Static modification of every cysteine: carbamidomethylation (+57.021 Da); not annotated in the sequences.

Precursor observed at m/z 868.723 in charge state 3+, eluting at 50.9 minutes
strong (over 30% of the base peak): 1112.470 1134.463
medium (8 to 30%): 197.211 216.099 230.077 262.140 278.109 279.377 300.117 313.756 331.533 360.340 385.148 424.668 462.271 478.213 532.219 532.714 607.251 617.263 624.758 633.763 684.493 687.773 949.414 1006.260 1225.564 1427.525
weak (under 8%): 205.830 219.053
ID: HDHM[Oxidation]INTESANIIYNEVETDDK
Confidence: good
Could also be: none
Modifications: oxidation on M4
Formula: C108H166N30O43S
Share of listed intensity explained: 64%
Fragment assignments: y9 (1112.470); b10-H2O (1134.463); b9-NH3^2 (532.714); b9-H2O^2 (532.219); y4 (478.213); y2 (262.140); y8 (949.414); b11-H2O^2 (624.758); b11^2 (633.763); y10 (1225.564); y5 (607.251); b7-NH3^2 (424.668); internal-NT (216.099)

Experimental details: Proteomics-type runs of Bacillus samples. Recorded for this sample: organism: Bacillus sp. Peptides were generated by digestion with trypsin.